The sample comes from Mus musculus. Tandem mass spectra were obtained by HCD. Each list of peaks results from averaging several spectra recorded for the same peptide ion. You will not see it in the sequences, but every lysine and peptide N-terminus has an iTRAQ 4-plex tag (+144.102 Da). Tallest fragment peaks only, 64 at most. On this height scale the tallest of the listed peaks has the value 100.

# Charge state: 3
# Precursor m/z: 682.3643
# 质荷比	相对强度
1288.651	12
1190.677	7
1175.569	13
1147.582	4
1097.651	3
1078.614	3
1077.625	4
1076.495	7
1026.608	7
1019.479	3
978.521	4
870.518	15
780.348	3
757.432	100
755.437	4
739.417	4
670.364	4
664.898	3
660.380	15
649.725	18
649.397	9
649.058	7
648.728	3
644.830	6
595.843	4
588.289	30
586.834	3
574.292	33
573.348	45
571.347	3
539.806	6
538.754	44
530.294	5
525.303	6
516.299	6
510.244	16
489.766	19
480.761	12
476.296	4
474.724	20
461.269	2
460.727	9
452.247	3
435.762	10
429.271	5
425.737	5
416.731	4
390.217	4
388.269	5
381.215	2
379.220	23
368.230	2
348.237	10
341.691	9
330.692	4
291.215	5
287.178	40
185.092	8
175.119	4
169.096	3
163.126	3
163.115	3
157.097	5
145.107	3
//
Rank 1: RGAPSS[Phospho]PAAGVLPSPQGK (0.75); RGAPS[Phospho]SPAAGVLPSPQGK (0.20)
Positional isomers that this scan does not fully resolve.
Protein match: Nucleoporin NUP188 (Nup188, Q6ZQH8) | Protein positions: 1714-1731 | Protein's organism: Mus musculus
Annotated peaks for the first candidate: {"y6": 757.432, "y4": 573.348, "b10^2": 538.754, "y4^2": 287.178, "b11^2": 588.289, "y6^2": 379.220, "b8^2": 474.724, "b10-H3PO4^2": 489.766, "b9^2": 510.244, "y7": 870.518, "y5": 660.380, "b11": 1175.569, "b12": 1288.651, "y2": 348.237, "y7^2": 435.762, "b6-H3PO4^2": 341.691, "internal PS": 185.092, "y9": 1026.608, "b12-H3PO4": 1190.677, "b10": 1076.495, "b12^2": 644.830, "internal GV": 157.097, "b8-H3PO4^2": 425.737, "y1": 291.215, "b3": 429.271, "b7-H3PO4^2": 390.217, "y3": 476.296, "b12-H3PO4^2": 595.843, "a11": 1147.582, "y6-H2O": 739.417, "y5^2": 330.692, "b10-H3PO4": 978.521, "b9": 1019.479, "b6": 780.348, "whole tag": 145.107, "y10": 1097.651, "internal AP": 169.096}